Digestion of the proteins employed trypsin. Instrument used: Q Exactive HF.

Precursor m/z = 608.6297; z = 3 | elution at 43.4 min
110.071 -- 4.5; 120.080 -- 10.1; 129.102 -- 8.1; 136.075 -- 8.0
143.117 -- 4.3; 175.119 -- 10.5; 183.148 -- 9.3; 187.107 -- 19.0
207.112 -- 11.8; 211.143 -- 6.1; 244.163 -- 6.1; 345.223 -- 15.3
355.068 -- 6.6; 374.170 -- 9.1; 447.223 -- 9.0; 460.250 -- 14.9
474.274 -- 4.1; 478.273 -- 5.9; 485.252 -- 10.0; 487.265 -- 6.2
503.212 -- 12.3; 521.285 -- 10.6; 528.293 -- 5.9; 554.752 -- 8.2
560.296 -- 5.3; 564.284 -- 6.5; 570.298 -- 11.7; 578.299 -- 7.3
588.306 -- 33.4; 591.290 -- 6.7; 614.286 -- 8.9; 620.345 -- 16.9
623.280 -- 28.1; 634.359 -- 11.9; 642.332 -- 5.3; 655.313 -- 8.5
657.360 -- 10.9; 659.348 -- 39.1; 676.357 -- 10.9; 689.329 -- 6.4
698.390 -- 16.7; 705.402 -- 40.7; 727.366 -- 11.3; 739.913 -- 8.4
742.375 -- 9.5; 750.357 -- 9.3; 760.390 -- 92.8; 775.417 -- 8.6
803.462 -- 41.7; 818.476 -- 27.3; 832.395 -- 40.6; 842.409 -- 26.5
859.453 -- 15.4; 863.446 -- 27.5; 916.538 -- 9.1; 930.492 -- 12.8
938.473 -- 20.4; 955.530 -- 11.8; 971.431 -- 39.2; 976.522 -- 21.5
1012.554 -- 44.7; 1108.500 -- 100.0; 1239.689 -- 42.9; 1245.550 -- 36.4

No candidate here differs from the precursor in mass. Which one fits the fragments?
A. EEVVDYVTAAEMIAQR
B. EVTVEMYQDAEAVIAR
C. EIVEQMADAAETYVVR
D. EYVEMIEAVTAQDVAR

D = EYVEMIEAVTAQDVAR.

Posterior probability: 99%
What each peak is: imm Y (136.075), y1 (175.119), y3 (345.223), b3-H2O (374.170), y4 (460.250), b4-H2O (503.212), y5-H2O (570.298), y11-NH3++ (578.299), y5 (588.306), y6 (659.348), y7-H2O (742.375), y7 (760.390), y8 (859.453), y9 (930.492)